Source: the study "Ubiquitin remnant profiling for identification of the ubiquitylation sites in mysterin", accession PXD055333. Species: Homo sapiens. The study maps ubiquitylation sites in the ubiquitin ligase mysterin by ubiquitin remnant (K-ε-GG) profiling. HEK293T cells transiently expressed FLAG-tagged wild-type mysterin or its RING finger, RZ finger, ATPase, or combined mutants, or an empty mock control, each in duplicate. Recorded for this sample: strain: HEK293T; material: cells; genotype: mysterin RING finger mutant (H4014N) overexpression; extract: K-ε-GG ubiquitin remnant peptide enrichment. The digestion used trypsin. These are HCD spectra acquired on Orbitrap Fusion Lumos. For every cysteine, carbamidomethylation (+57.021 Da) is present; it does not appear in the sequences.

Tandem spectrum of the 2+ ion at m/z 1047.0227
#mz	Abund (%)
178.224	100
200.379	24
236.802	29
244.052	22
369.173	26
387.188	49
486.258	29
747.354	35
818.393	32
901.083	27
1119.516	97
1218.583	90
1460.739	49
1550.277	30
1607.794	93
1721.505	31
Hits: {"DASLVFK(+114.04)VAETANEEEVK": "fairly high"}
Mods: a diglycine remnant of ubiquitin on K7
Formula: C90H145N23O34
Theoretical neutral mass: 2092.0324 Da
Share of listed intensity explained: 62%
Bonds covered: 7 of 17
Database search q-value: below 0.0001
From protein: ATP-binding cassette sub-family E member 1 (ABCE1, P61221)
Organism: Homo sapiens
Precursor neutral mass: 2092.031 Da
Peak identities: 747.354 = y6, 818.393 = y7, 1119.516 = y10, 1218.583 = y11, 1607.794 = y13, 387.188 = b4, 486.258 = b5, 1460.739 = b13